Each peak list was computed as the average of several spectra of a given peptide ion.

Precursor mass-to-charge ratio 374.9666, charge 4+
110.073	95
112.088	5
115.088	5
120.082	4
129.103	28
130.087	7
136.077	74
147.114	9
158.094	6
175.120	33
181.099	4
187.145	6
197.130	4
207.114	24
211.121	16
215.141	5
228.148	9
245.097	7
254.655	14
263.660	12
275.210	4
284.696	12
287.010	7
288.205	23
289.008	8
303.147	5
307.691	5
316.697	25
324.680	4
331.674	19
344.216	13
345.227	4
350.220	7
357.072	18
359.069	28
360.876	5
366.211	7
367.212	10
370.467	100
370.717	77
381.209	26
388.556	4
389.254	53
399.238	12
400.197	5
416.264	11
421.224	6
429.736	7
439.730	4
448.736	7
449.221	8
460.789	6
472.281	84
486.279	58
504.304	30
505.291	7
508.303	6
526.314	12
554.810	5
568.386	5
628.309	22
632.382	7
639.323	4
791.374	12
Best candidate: YREGRVPLHTLR (very strong)
Modified residues: none | Formula: C66H109N23O17 | Monoisotopic mass: 1495.8372 Da | Matched intensity: 58% | Backbone bonds with an ion: 8 of 11 | Source protein: Small ribosomal subunit protein uS3 (rpsC, P0A7V3) | Protein positions: 168-179 | Organism: Escherichia coli | Residues the ladder does not order: Y1-E3, G4-R5
Matched peaks:
110.073	95 [imm. H]
112.088	5 [imm. R-NH3]
115.088	5 [none]
120.082	4 [none]
129.103	28 [none]
130.087	7 [none]
136.077	74 [imm. Y]
147.114	9 [none]
158.094	6 [y1-NH3]
175.120	33 [y1]
181.099	4 [none]
187.145	6 [int TL-CO]
197.130	4 [int VP]
207.114	24 [none]
211.121	16 [none]
215.141	5 [int TL]
228.148	9 [none]
245.097	7 [none]
254.655	14 [y4-H2O(2+)]
263.660	12 [y4(2+)]
275.210	4 [none]
284.696	12 [none]
287.010	7 [none]
288.205	23 [y2]
289.008	8 [none]
303.147	5 [b2-NH3]
307.691	5 [none]
316.697	25 [none]
324.680	4 [none]
331.674	19 [b5(2+)]
344.216	13 [none]
345.227	4 [none]
350.220	7 [y9(3+)]
357.072	18 [none]
359.069	28 [none]
360.876	5 [none]
366.211	7 [none]
367.212	10 [none]
370.467	100 [prec-H2O(4+)]
370.717	77 [prec-NH3(4+)]
381.209	26 [b6(2+)]
388.556	4 [none]
389.254	53 [y3]
399.238	12 [none]
400.197	5 [none]
416.264	11 [none]
421.224	6 [a3]
429.736	7 [b7(2+)]
439.730	4 [none]
448.736	7 [none]
449.221	8 [b3]
460.789	6 [none]
472.281	84 [none]
486.279	58 [b8(2+)]
504.304	30 [none]
505.291	7 [none]
508.303	6 [y4-H2O]
526.314	12 [y4]
554.810	5 [b9(2+)]
568.386	5 [none]
628.309	22 [none]
632.382	7 [none]
639.323	4 [none]
791.374	12 [none]

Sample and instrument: In terms of species, the sample is from Escherichia coli. Fragmented using HCD.